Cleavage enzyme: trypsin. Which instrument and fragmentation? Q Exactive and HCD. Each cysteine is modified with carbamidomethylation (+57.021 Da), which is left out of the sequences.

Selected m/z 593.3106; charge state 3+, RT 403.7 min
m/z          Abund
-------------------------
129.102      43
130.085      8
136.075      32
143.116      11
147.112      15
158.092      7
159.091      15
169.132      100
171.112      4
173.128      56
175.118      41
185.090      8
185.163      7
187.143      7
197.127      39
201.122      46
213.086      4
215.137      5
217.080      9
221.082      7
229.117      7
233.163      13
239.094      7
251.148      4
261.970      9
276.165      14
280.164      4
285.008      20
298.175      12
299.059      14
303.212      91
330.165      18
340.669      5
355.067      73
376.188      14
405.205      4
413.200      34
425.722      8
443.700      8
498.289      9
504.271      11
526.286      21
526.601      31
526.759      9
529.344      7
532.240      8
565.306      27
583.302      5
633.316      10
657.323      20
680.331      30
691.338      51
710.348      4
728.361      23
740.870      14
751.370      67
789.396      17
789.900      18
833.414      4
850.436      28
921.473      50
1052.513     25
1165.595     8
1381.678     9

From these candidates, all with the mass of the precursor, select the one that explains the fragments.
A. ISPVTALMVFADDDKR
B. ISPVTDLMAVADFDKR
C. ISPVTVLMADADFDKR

ISPVTDLMAVADFDKR (B). Tally of matched b and y ions: 9 for A, 21 for B and 14 for C.

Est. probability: 99%
Labelled peaks:
  175.118 y1
  303.212 y2
  565.306 y4
  680.331 y5
  340.669 y5++
  751.370 y6
  376.188 y6++
  850.436 y7
  425.722 y7++
  921.473 y8
  1052.513 y9
  526.759 y9++
  1165.595 y10
  583.302 y10++
  1381.678 y12
  691.338 y12++
  740.870 y13++
  789.396 y14++
  526.601 y14+++
  201.122 b2
  298.175 b3
  498.289 b5
  158.092 y1-NH3
  833.414 y7-NH3
  280.164 b3-H2O
  173.128 a2
  143.116 AV-CO internal
  169.132 PV-CO internal
  171.112 AV internal
  185.090 SP internal
  197.127 PV internal
  217.080 TD internal
  229.117 DL internal
  330.165 TDL internal
  413.200 PVTD internal
  526.286 PVTDL internal
  657.323 PVTDLM internal
  789.900 y14++ iso1